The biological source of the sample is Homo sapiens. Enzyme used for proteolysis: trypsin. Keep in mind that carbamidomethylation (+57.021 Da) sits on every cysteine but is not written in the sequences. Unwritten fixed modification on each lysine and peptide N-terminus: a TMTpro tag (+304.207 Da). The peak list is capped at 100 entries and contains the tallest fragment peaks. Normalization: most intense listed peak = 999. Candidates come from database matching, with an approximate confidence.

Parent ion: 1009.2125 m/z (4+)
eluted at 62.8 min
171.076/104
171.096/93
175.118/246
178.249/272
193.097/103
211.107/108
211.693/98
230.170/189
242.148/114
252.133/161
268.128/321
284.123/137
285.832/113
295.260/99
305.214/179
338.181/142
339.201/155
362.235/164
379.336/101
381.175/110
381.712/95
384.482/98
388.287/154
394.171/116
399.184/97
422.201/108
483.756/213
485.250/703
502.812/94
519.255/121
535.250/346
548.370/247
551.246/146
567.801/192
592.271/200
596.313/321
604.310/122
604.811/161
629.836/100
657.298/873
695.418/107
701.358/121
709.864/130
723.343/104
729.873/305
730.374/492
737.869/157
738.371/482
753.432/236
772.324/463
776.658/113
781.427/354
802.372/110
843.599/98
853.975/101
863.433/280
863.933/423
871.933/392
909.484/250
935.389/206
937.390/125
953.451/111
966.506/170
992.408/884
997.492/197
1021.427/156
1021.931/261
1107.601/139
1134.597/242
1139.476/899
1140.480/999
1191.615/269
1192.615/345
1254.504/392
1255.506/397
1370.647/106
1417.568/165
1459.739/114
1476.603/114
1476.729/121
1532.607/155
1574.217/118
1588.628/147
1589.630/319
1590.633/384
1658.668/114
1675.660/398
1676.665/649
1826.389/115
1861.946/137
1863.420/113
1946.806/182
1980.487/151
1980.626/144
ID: GPQGHQGPAGPP[+15.9949]GP[+15.9949]PGP[+15.9949]PGP[+15.9949]PGVSGGGYDFGYDGDFYR (confidence 0.15); GPQGHQGPAGP[+15.9949]PGPP[+15.9949]GP[+15.9949]PGP[+15.9949]PGVSGGGYDFGYDGDFYR (confidence 0.15); GPQGHQGPAGP[+15.9949]PGP[+15.9949]PGPP[+15.9949]GP[+15.9949]PGVSGGGYDFGYDGDFYR (confidence 0.15); GPQGHQGPAGP[+15.9949]PGP[+15.9949]PGP[+15.9949]PGPP[+15.9949]GVSGGGYDFGYDGDFYR (confidence 0.15); none of these (confidence 0.40)
Observed mass: 4032.821 Da
Assigned peaks, taking the likeliest candidate:
* 175.12 = y1
* 268.13 = internal GPP[+15.9949]
* 284.12 = internal P[+15.9949]GP[+15.9949]
* 305.21 = intact tag
* 338.18 = y2
* 362.24 = b1
* 381.18 = internal PP[+15.9949]GP[+15.9949]
* 422.20 = internal PGP[+15.9949]PG
* 483.76 = b7 2+
* 485.25 = y3
* 535.25 = internal PP[+15.9949]GP[+15.9949]PG
* 551.25 = internal P[+15.9949]GP[+15.9949]PGP[+15.9949]
* 567.80 = b9 2+
* 596.31 = b10 2+
* 657.30 = y5
* 701.36 = b12 2+
* 729.87 = b13 2+
* 730.37 = b13 2+ M+1
* 753.43 = a5
* 772.32 = y6
* 781.43 = b5
* 863.43 = b16 2+
* 863.93 = b16 2+ M+1
* 909.48 = b6
* 935.39 = y7
* 966.51 = b7
* 992.41 = y8
* 1021.43 = y19 2+
* 1021.93 = y19 2+ M+1
* 1134.60 = b9
* 1139.48 = y9
* 1140.48 = y9 M+1
* 1191.62 = b10
* 1192.62 = b10 M+1
* 1254.50 = y10
* 1255.51 = y10 M+1
* 1417.57 = y11
* 1588.63 = y14
* 1675.66 = y15
* 1676.67 = y15 M+1